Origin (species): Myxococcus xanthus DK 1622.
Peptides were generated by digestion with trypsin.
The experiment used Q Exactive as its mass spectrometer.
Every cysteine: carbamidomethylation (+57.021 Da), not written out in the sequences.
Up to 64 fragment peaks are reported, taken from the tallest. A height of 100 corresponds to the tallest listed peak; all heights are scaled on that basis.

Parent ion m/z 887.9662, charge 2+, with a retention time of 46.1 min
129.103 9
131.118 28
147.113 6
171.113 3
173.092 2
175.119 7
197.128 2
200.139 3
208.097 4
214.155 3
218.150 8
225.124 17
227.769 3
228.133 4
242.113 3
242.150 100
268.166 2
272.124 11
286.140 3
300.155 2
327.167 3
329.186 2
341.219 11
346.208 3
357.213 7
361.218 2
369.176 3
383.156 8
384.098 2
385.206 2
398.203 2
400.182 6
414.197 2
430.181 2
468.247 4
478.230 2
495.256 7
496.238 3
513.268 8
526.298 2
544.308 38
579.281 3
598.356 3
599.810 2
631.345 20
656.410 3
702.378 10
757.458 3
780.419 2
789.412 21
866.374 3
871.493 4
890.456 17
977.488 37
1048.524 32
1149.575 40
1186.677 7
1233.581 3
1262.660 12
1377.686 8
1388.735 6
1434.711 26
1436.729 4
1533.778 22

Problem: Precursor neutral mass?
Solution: Evaluating 2 × (m/z − 1.00728) gives 1773.918 Da.

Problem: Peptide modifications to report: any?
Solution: The answer is no.

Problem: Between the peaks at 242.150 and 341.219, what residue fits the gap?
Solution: Observed 99.069, residue mass 99.068, matched to valine (V).

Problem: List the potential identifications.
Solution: LQVGDLTASTSASPTQAK
Assignment confidence: confident, 99%

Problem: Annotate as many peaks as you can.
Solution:
y1: 147.113
y2: 218.150
y3: 346.208
y5: 544.308
y6: 631.345
y7: 702.378
y8: 789.412
y9: 890.456
y10: 977.488
y11: 1048.524
y12: 1149.575
y13: 1262.660
y14: 1377.686
y15: 1434.711
y16: 1533.778
b2: 242.150
b3: 341.219
b5: 513.268
y1-H2O: 129.103
y2-H2O: 200.139
y3-NH3: 329.186
y5-H2O: 526.298
b2-NH3: 225.124
b5-H2O: 495.256
b5-NH3: 496.238
b8-H2O: 780.419
a2: 214.155
int(QV): 228.133
int(VGD): 272.124
int(GDL): 286.140
int(PTQ): 327.167
int(VGDL): 385.206
int(PTQA): 398.203
int(QVGD): 400.182
int(SPTQ): 414.197
Likely also present: ATSEDSTTINTPVVSVR, charge 2, m/z 888.95; its peaks: b2 173.092, y1 175.119, y3 361.218, y6 656.410, y7 757.458, y11 1186.677, y13 1388.735